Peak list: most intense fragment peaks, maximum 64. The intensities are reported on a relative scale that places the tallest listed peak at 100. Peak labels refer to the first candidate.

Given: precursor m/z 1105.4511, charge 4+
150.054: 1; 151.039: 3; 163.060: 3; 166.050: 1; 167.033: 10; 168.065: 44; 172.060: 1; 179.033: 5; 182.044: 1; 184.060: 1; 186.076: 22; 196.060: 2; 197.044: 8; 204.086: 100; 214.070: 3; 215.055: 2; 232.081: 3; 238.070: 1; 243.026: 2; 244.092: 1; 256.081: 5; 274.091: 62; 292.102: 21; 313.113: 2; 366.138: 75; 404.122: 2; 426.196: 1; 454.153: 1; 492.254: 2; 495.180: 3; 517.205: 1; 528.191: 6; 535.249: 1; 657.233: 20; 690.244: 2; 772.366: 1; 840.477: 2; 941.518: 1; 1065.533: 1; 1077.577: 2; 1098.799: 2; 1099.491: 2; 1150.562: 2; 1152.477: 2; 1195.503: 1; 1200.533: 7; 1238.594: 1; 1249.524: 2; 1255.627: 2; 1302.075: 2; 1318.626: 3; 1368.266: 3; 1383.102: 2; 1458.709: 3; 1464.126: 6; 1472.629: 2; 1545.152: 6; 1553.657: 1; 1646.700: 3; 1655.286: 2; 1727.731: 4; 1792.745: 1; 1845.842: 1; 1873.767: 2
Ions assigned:
mz,ion
1238.59,y10
244.09,b2
404.12,b3
517.21,b4
168.07,ox HexNAc-2H2O
186.08,ox HexNAc-H2O
204.09,ox HexNAc
274.09,ox NeuAc-H2O
292.10,ox NeuAc
366.14,ox HexHexNAc
528.19,ox Hex2HexNAc
657.23,ox HexHexNAcNeuAc
1200.53,Y1++
1302.08,Y2++
1383.10,Y3++
1464.13,Y4++
1545.15,Y5++
Peptide call: DQC[+57.0215]IVDDITYNVNDTFHK with an N-glycan of about 2222 Da, composition not settled [0.90]

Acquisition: Proteolysis was carried out with trypsin. Frag. method: HCD.